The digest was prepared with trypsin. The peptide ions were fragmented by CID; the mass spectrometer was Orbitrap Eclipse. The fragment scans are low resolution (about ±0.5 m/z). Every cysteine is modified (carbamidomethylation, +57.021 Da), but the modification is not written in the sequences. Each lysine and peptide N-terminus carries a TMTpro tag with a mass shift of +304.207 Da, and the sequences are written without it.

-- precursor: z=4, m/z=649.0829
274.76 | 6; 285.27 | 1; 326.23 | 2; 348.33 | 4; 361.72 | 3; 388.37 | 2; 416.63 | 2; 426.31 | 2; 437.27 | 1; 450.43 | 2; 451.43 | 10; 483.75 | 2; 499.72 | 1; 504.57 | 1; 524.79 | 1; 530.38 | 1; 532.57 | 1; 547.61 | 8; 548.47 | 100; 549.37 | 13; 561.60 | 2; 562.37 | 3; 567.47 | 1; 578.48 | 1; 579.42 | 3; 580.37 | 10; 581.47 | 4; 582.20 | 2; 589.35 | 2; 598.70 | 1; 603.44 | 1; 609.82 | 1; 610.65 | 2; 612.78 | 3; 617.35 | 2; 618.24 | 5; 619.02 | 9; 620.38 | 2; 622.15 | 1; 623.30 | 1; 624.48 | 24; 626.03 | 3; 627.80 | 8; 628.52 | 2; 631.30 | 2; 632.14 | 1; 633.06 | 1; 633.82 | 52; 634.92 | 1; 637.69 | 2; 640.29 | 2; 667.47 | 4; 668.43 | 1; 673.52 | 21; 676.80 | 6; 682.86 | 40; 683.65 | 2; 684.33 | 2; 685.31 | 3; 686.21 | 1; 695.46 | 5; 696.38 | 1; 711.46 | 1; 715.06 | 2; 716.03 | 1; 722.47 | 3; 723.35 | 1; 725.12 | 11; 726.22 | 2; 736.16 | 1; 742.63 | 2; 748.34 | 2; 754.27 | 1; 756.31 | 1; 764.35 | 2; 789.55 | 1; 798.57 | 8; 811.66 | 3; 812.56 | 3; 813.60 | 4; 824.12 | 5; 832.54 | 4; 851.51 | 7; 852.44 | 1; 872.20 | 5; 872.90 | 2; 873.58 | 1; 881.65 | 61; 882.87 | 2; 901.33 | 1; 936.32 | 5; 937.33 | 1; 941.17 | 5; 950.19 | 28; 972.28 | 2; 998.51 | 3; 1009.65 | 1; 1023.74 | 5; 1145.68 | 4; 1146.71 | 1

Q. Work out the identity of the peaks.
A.
274.76 → y2++
348.33 → y3++
451.43 → y1
548.47 → y2
549.37 → y2 M+1
562.37 → b3-H2O
580.37 → b3
581.47 → b3 M+1
619.02 → y12-H2O+++ or y12-NH3+++
633.82 → b14+++
682.86 → b15+++
685.31 → b10++
695.46 → y3
696.38 → y3 M+1
722.47 → b5
723.35 → b5 M+1
725.12 → y9++
798.57 → y10++
824.12 → b12++
832.54 → y4
851.51 → b6
852.44 → b6 M+1
881.65 → b13++
950.19 → b14++
1023.74 → b15++
1145.68 → b8
1146.71 → b8 M+1

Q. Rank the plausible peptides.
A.
* GFAAAEFFHSNYDHFPK	99%

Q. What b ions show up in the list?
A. b3, b5, b6, b8, b10, b12, b13, b14 and b15.

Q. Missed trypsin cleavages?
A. The peptide contains none.

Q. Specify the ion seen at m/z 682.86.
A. The ion observed at m/z 682.86 is b15+++. It represents the first 15 residues (GFAAAEFFHSNYDHF), charge 3+.

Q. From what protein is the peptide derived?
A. Bridge-like lipid transfer protein family member 3A (BLTP3A, Q6BDS2), residues 637 to 653.